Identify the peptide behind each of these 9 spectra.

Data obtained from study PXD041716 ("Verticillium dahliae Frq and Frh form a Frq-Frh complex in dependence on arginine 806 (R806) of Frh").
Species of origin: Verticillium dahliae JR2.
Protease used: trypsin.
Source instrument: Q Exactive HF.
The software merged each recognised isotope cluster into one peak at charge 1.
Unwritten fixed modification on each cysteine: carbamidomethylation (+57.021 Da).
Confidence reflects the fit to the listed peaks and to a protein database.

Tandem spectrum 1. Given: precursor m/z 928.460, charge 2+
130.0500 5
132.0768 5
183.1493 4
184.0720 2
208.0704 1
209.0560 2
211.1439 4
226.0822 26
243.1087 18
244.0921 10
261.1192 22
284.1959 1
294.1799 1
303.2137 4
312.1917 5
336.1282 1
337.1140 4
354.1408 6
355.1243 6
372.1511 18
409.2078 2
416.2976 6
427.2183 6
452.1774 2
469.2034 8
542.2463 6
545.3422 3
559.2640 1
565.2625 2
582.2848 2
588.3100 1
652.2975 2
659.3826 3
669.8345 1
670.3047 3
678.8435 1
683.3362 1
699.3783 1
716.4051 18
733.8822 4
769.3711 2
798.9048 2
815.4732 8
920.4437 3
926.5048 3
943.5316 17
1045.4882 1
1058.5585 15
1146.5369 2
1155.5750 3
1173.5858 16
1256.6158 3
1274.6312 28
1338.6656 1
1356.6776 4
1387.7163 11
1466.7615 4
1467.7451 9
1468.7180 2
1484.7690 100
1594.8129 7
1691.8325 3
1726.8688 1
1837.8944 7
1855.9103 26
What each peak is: 303.2137 = y(2)+, 416.2976 = y(3)+, 545.3422 = y(4)+, 659.3826 = y(5)+, 716.4051 = y(6)+, 815.4732 = y(7)+, 943.5316 = y(8)+, 1058.5585 = y(9)+, 1173.5858 = y(10)+, 1274.6312 = y(11)+, 1387.7163 = y(12)+, 1484.7690 = y(13)+, 1726.8688 = y(15)+, 130.0500 = b(1)+, 244.0921 = b(2)+, 372.1511 = b(3)+, 469.2034 = b(4)+, 582.2848 = b(5)+, 683.3362 = b(6)+, 699.3783 = y(6)-NH3+, 926.5048 = y(8)-NH3+, 1155.5750 = y(10)-H2O+, 1256.6158 = y(11)-H2O+, 1466.7615 = y(13)-H2O+, 1467.7451 = y(13)-NH3+, 733.8822 = y(13)-H2O++, 1594.8129 = y(14)-H2O+, 226.0822 = b(2)-H2O+, 354.1408 = b(3)-H2O+, 355.1243 = b(3)-NH3+, 452.1774 = b(4)-NH3+, 565.2625 = b(5)-NH3+, 1855.9103 = prec+, 183.1493 = int PL-CO, 211.1439 = int PL, 243.1087 = int NQ, 294.1799 = int PLT-H2O, 312.1917 = int PLT, 427.2183 = int PLTD, 542.2463 = int PLTDD, 670.3047 = int PLTDDQ
Hits:
1) [Acetyl]-SNQPLTDDQVGNELRK	0.99
Chemical formula: C76H126N24O30; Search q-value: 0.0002; From protein: Vacuolar ATP synthase subunit E (BJF96_g3762, A0A2J8EQU3); Taxon: Verticillium dahliae; Neutral mass: 1854.905 Da

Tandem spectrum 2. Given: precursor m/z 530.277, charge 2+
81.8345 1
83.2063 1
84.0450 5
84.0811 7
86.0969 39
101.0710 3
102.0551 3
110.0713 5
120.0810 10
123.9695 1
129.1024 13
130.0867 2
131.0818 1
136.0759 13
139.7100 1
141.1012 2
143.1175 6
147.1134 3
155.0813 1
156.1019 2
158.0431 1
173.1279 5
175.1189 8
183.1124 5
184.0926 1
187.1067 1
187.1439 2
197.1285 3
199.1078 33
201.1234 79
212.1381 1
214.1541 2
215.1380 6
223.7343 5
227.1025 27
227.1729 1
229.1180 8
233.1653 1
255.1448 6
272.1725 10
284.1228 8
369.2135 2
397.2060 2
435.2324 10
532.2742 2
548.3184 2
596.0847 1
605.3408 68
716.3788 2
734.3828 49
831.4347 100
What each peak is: 175.1189 = y(1)+, 272.1725 = y(2)+, 435.2324 = y(3)+, 548.3184 = y(4)+, 605.3408 = y(5)+, 734.3828 = y(6)+, 831.4347 = y(7)+, 229.1180 = b(2)+, 255.1448 = y(2)-NH3+, 716.3788 = y(6)-H2O+, 201.1234 = a(2)+, 199.1078 = int PE-CO, 227.1025 = int PE, 284.1228 = int PEG, 397.2060 = int IPEG, 84.0450 = imm. E-H2O, 86.0969 = imm. L/I, 102.0551 = imm. E, 136.0759 = imm. Y
Hits:
1) DIPEGLYPR	0.99
Chemical formula: C48H74N12O15; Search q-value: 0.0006; Neutral mass: 1058.539 Da

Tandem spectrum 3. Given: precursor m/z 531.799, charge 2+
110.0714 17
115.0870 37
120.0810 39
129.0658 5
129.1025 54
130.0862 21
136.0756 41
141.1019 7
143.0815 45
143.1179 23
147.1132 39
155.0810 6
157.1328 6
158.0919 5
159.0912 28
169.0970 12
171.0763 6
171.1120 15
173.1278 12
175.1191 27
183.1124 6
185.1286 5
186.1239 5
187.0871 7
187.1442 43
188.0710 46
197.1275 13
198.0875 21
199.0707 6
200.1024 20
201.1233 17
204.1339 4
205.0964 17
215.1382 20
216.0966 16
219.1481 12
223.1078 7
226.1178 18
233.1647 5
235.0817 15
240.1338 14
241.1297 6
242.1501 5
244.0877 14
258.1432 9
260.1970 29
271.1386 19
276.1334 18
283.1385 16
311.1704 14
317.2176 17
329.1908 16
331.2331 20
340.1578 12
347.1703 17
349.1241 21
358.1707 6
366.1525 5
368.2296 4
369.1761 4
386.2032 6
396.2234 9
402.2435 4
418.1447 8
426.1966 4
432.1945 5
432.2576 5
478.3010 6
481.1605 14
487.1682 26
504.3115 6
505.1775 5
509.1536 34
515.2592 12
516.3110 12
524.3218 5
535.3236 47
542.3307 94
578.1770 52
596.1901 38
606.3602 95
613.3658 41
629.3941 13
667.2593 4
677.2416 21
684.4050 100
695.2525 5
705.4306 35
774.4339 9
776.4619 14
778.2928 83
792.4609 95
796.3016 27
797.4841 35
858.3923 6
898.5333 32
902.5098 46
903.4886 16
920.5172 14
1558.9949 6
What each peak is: 147.1132 = y(1)+, 260.1970 = y(2)+, 331.2331 = y(3)+, 478.3010 = y(4)+, 535.3236 = y(5)+, 606.3602 = y(6)+, 705.4306 = y(7)+, 792.4609 = y(8)+, 920.5172 = y(9)+, 143.0815 = b(2)+, 271.1386 = b(3)+, 358.1707 = b(4)+, 129.1025 = y(1)-H2O+, 130.0862 = y(1)-NH3+, 902.5098 = y(9)-H2O+, 903.4886 = y(9)-NH3+, 340.1578 = b(4)-H2O+, 115.0870 = a(2)+, 240.1338 = int SVA-H2O, 258.1432 = int SVA, 276.1334 = int AGF, 347.1703 = int AGFA, 386.2032 = int AQSV, 120.0810 = imm. F
Hits:
1) AAQSVAGFALK	0.99
Chemical formula: C48H79N13O14; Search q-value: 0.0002; Neutral mass: 1061.583 Da

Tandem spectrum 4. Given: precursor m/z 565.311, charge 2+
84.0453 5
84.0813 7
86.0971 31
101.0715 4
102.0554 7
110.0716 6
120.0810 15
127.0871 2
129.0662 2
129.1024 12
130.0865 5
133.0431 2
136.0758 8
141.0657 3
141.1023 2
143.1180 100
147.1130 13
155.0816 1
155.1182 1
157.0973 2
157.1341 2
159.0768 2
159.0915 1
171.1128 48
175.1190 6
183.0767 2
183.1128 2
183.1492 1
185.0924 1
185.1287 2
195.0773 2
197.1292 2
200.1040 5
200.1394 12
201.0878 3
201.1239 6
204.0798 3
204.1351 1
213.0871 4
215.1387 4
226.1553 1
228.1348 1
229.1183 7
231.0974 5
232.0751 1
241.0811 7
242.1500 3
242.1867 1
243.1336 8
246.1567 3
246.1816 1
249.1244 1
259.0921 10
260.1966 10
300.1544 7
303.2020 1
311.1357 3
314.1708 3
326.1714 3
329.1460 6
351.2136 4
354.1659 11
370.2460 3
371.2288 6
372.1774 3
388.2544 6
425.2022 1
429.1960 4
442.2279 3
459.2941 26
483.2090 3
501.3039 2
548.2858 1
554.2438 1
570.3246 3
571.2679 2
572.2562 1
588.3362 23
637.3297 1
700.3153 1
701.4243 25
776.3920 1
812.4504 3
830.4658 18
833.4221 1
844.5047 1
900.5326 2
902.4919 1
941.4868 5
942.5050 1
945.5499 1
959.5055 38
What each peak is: 147.1130 = y(1)+, 260.1966 = y(2)+, 388.2544 = y(3)+, 459.2941 = y(4)+, 588.3362 = y(5)+, 701.4243 = y(6)+, 351.2136 = y(6)++, 830.4658 = y(7)+, 959.5055 = y(8)+, 171.1128 = b(2)+, 300.1544 = b(3)+, 429.1960 = b(4)+, 129.1024 = y(1)-H2O+, 130.0865 = y(1)-NH3+, 242.1867 = y(2)-H2O+, 370.2460 = y(3)-H2O+, 371.2288 = y(3)-NH3+, 570.3246 = y(5)-H2O+, 812.4504 = y(7)-H2O+, 941.4868 = y(8)-H2O+, 143.1180 = a(2)+, 183.0767 = int EA-H2O, 200.1040 = int AQ, 201.0878 = int EA, 201.1239 = int VE-CO, 215.1387 = int EL-CO, 229.1183 = int VE, 231.0974 = int EE-CO, 241.0811 = int EE-H2O, 242.1500 = int QL, 243.1336 = int EL, 259.0921 = int EE, 311.1357 = int EAQ-H2O, 314.1708 = int LEA, 329.1460 = int EAQ, 354.1659 = int EEL-H2O, 372.1774 = int EEL, 442.2279 = int LEAQ, 84.0453 = imm. E-H2O, 84.0813 = imm. K-NH3, 86.0971 = imm. L/I, 101.0715 = imm. Q, 102.0554 = imm. E
Hits:
1) AVEELEAQLK	0.99
Chemical formula: C49H84N12O18; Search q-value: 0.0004; Neutral mass: 1128.607 Da

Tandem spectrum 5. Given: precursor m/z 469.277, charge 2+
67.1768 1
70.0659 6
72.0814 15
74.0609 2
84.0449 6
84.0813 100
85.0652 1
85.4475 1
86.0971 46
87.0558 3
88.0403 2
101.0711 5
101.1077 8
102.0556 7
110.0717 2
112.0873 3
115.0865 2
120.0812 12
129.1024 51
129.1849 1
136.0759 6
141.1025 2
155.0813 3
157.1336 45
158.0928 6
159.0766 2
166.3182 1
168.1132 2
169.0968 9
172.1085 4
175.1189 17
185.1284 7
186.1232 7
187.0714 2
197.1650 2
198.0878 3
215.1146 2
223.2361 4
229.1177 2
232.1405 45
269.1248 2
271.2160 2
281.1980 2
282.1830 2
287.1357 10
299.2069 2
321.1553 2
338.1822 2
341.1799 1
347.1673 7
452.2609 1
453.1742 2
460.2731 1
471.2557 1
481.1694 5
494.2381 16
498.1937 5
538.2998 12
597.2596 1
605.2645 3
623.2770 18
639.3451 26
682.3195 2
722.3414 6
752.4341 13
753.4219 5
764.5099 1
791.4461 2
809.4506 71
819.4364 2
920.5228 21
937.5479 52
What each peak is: 175.1189 = y(1)+, 338.1822 = y(2)+, 538.2998 = y(4)+, 639.3451 = y(5)+, 752.4341 = y(6)+, 809.4506 = y(7)+, 186.1232 = b(2)+, 299.2069 = b(3)+, 158.0928 = y(1)-NH3+, 321.1553 = y(2)-NH3+, 791.4461 = y(7)-H2O+, 168.1132 = b(2)-H2O+, 169.0968 = b(2)-NH3+, 281.1980 = b(3)-H2O+, 282.1830 = b(3)-NH3+, 101.1077 = a(1)+, 271.2160 = a(3)+, 460.2731 = prec-H2O++, 937.5479 = prec+, 74.0609 = imm. T, 84.0813 = imm. K-NH3, 86.0971 = imm. L/I, 112.0873 = imm. R-NH3, 136.0759 = imm. Y
Hits:
1) KGLTSLYR	0.99
Chemical formula: C42H72N12O12; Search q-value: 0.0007; From protein: Nuclear transport factor 2 (BJF96_g87, A0A2J8CQF1); Taxon: Verticillium dahliae; Neutral mass: 936.539 Da

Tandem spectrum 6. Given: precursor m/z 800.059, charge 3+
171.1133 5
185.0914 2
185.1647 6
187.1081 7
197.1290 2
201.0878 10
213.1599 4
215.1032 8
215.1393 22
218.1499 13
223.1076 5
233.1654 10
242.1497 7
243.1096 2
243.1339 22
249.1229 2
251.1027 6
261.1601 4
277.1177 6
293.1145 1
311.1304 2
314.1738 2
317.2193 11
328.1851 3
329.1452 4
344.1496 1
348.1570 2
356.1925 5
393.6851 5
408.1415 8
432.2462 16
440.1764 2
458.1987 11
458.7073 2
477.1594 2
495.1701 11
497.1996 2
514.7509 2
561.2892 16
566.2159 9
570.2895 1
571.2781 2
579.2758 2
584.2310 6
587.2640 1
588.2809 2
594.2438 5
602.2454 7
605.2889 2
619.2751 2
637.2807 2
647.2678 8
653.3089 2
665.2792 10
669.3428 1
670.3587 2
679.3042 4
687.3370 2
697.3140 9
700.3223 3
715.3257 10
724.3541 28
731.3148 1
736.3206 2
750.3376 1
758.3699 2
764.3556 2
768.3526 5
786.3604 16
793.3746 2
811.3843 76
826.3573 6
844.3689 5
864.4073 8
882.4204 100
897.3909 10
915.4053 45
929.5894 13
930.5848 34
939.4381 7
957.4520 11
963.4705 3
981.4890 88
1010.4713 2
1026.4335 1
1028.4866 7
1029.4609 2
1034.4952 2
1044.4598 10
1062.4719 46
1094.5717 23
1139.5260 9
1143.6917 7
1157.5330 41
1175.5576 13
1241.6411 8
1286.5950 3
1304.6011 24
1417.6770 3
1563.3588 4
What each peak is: 218.1499 = y(2)+, 317.2193 = y(3)+, 432.2462 = y(4)+, 561.2892 = y(5)+, 724.3541 = y(6)+, 811.3843 = y(7)+, 882.4204 = y(8)+, 981.4890 = y(9)+, 1094.5717 = y(10)+, 1241.6411 = y(11)+, 243.1339 = b(2)+, 571.2781 = b(6)+, 844.3689 = b(9)+, 957.4520 = b(10)+, 1028.4866 = b(11)+, 1157.5330 = b(12)+, 1304.6011 = b(13)+, 1417.6770 = b(14)+, 793.3746 = y(7)-H2O+, 864.4073 = y(8)-H2O+, 963.4705 = y(9)-H2O+, 826.3573 = b(9)-H2O+, 939.4381 = b(10)-H2O+, 1010.4713 = b(11)-H2O+, 1139.5260 = b(12)-H2O+, 1286.5950 = b(13)-H2O+, 215.1393 = a(2)+, 171.1133 = int VA, 185.0914 = int PS, 185.1647 = int IV-CO, 187.1081 = int DV-CO, 201.0878 = int AE, 213.1599 = int IV, 215.1032 = int DV, 223.1076 = int SY-CO, 233.1654 = int FI-CO, 249.1229 = int EF-CO, 251.1027 = int SY, 261.1601 = int FI, 277.1177 = int EF, 293.1145 = int YE, 314.1738 = int LAE, 329.1452 = int PSGS, 348.1570 = int AEF, 408.1415 = int YED, 495.1701 = int SYED
Hits:
1) LEPSGSEGSLAEFIVASYEDVAK	0.99
Chemical formula: C106H164N24O39; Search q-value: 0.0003; From protein: Enoyl reductase (ER) domain-containing protein (BJF96_g7692, A0A2J8BW76); Taxon: Verticillium dahliae; Neutral mass: 2397.155 Da

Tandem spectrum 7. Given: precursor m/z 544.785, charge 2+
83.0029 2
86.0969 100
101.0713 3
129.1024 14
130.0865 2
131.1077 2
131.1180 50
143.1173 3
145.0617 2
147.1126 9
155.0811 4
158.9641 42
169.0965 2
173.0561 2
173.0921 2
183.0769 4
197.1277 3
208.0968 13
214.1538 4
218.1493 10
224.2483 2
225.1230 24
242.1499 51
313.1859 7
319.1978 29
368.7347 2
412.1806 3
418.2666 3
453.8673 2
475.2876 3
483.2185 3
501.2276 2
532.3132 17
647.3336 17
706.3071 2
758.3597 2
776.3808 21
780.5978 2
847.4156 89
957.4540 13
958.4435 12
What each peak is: 147.1126 = y(1)+, 218.1493 = y(2)+, 319.1978 = y(3)+, 418.2666 = y(4)+, 475.2876 = y(5)+, 532.3132 = y(6)+, 647.3336 = y(7)+, 776.3808 = y(8)+, 847.4156 = y(9)+, 242.1499 = b(2)+, 313.1859 = b(3)+, 129.1024 = y(1)-H2O+, 130.0865 = y(1)-NH3+, 958.4435 = y(10)-NH3+, 225.1230 = b(2)-NH3+, 214.1538 = a(2)+, 145.0617 = int DG-CO, 155.0811 = int TA-H2O, 173.0561 = int DG, 173.0921 = int TA, 86.0969 = imm. L/I, 101.0713 = imm. Q
Hits:
1) LQAEDGGVTAK	0.99
Chemical formula: C45H77N13O18; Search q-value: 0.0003; From protein: Activator of Hsp90 ATPase AHSA1-like N-terminal domain-containing protein (BJF96_g2998, A0A2J8EUH5); Taxon: Verticillium dahliae; Neutral mass: 1087.555 Da

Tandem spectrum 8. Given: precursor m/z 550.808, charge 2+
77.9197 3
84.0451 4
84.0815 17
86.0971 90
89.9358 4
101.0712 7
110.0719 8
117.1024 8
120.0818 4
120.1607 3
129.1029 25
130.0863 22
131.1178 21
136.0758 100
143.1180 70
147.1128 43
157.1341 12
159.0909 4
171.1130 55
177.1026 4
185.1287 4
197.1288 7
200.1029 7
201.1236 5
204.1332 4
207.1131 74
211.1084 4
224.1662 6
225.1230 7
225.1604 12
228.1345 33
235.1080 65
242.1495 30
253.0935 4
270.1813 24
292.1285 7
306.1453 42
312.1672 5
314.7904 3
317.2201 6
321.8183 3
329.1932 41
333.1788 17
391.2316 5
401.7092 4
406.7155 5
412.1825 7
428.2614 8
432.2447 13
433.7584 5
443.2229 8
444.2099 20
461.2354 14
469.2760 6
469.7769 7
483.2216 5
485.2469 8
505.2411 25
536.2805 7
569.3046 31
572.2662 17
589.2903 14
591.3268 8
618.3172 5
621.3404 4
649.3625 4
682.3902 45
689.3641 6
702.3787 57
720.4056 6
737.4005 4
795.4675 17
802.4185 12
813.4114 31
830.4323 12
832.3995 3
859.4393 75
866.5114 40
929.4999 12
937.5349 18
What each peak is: 147.1128 = y(1)+, 317.2201 = y(3)+, 432.2447 = y(4)+, 569.3046 = y(5)+, 682.3902 = y(6)+, 795.4675 = y(7)+, 866.5114 = y(8)+, 433.7584 = y(8)++, 469.2760 = y(9)++, 235.1080 = b(2)+, 306.1453 = b(3)+, 129.1029 = y(1)-H2O+, 130.0863 = y(1)-NH3+, 207.1131 = a(2)+, 143.1180 = int AV-CO, 157.1341 = int AI-CO, 171.1130 = int AV, 185.1287 = int AI, 253.0935 = int HD, 84.0815 = imm. K-NH3, 86.0971 = imm. L/I, 110.0719 = imm. H, 136.0758 = imm. Y, 469.7769 = y(9)++ iso1
Hits:
1) YAAILHDAVK	0.99
Chemical formula: C51H81N13O14; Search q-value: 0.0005; Neutral mass: 1099.601 Da

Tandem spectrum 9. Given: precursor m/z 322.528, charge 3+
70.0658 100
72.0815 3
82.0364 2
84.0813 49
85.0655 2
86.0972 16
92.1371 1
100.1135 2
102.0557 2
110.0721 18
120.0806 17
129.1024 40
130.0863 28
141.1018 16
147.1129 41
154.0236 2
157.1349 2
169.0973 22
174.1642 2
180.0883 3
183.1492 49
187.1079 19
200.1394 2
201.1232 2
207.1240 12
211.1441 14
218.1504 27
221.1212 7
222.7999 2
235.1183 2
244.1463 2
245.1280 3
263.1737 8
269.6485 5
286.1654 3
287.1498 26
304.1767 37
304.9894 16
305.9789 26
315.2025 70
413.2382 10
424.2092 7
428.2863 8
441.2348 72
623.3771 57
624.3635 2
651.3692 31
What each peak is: 147.1129 = y(1)+, 218.1504 = y(2)+, 315.2025 = y(3)+, 428.2863 = y(4)+, 263.1737 = y(5)++, 304.1767 = b(2)+, 441.2348 = b(3)+, 221.1212 = b(3)++, 269.6485 = b(4)++, 651.3692 = b(5)+, 129.1024 = y(1)-H2O+, 130.0863 = y(1)-NH3+, 200.1394 = y(2)-H2O+, 201.1232 = y(2)-NH3+, 286.1654 = b(2)-H2O+, 287.1498 = b(2)-NH3+, 424.2092 = b(3)-NH3+, 413.2382 = a(3)+, 623.3771 = a(5)+, 141.1018 = int PA-CO, 169.0973 = int PA, 183.1492 = int PL-CO, 207.1240 = int HP-CO, 211.1441 = int PL, 235.1183 = int HP, 70.0658 = imm. P, 84.0813 = imm. K-NH3, 86.0972 = imm. L/I, 110.0721 = imm. H, 120.0806 = imm. F
Hits:
1) FRHPLPAK	0.99
Chemical formula: C46H72N14O9; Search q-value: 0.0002; Neutral mass: 964.562 Da